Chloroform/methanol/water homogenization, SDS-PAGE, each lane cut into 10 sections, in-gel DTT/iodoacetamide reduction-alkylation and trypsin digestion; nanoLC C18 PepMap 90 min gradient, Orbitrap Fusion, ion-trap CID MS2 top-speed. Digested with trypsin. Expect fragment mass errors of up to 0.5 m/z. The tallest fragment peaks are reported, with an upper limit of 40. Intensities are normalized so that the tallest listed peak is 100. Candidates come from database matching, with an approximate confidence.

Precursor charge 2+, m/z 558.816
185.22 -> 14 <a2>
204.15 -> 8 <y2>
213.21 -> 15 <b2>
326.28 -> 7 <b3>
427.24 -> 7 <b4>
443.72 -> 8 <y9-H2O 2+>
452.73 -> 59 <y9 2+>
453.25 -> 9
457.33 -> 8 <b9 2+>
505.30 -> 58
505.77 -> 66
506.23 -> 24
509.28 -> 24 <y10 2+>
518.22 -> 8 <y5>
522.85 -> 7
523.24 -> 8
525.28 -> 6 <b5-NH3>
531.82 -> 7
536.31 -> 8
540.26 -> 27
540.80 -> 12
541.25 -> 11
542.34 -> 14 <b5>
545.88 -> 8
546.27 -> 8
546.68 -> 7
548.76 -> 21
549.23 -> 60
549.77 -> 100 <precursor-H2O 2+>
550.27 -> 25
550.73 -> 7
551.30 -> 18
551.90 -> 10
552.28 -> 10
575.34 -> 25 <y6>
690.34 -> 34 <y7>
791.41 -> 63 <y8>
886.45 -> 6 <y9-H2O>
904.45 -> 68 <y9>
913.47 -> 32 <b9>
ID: VLLTDGGKEGK
P(correct): 99%
Other contenders: none
Modifications: none; Formula: C48H85N13O17; Monoisotopic mass: 1115.6186 Da; Cleavages seen: 7 of 10; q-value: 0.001